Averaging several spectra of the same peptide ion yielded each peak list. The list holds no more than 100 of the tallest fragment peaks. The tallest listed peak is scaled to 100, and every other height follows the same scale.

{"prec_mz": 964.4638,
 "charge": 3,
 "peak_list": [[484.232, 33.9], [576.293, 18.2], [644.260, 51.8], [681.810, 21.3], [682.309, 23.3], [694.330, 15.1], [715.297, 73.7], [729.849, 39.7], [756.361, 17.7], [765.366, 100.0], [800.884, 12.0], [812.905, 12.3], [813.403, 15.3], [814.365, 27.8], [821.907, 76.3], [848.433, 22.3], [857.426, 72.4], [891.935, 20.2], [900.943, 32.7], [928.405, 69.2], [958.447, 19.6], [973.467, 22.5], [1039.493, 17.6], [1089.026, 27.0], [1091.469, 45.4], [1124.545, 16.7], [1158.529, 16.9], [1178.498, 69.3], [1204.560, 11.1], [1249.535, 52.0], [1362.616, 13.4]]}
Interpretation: FESVLGSKPEPSEAAIASYNVAC[+57.0215]SYSK
Confidence: very high, 99%
Modified residues: carbamidomethylation on C23 | Calculated monoisotopic mass: 2890.3695 Da | Intensity explained: 99% | Cleavages seen: 13 of 26 | Order not fixed by the main ion series: F1-L5, G6-K8, P9-E13, S24-K27
Annotated peaks:
mz,ion
484.232,y4
576.293,b5
644.260,y5
681.810,y12^2
682.309,y12^2 isotope
694.330,b13^2
715.297,y6
729.849,b14^2
756.361,b15-H2O^2
765.366,b15^2
812.905,b16-H2O^2
813.403,b16-H2O^2 isotope
814.365,y7
821.907,b16^2
848.433,b8
857.426,b17^2
891.935,b18-H2O^2
900.943,b18^2
928.405,y8
958.447,p-H2O^3
973.467,b19-H2O^2
1039.493,b20^2
1089.026,b21^2
1091.469,y9
1124.545,b22^2
1158.529,y22^2
1178.498,y10
1204.560,b23^2
1249.535,y11
1362.616,y12

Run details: The sample was prepared from Zea mays. Fragmented by CID.